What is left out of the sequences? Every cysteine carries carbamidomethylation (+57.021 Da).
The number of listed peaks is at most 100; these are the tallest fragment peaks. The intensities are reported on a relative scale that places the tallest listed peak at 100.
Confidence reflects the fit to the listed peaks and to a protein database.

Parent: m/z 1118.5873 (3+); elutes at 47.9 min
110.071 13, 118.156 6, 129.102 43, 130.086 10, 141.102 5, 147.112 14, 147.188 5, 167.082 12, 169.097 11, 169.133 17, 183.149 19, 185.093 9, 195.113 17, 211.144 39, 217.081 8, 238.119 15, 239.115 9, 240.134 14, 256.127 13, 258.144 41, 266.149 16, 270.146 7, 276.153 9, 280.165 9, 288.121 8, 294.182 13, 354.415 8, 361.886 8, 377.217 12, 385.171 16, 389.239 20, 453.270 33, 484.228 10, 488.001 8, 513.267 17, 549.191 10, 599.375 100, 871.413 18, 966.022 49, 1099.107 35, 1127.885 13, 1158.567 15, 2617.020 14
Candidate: VSTPSAEKSEAAPPAPPVTHSTPVTVSEPLLEK 60%
Peak assignments: y5 (599.375); y18++ (966.022); y1-H2O (129.102); y2-H2O (258.144); int EPLL (453.270); y3 (389.239); int PSAEK (513.267); int PSAE (385.171); int APP (266.149); b12 (1158.567); int PSA-H2O (238.119); int AAP (240.134); y1 (147.112); int PPV (294.182); immonium H (110.071); int PSA (256.127); b2-H2O (169.097); y1-NH3 (130.086); y2 (276.153); int SAE (288.121); b3-H2O (270.146)

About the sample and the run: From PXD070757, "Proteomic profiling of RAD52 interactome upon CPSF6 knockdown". Material from Homo sapiens was analysed. Recorded for this sample: strain: HEK293T; material: cells; treatment: RAD52-FLAG bait; extract: anti-FLAG immunoprecipitation. Proteins were subjected to digestion with trypsin. Instrument: Q Exactive, HCD.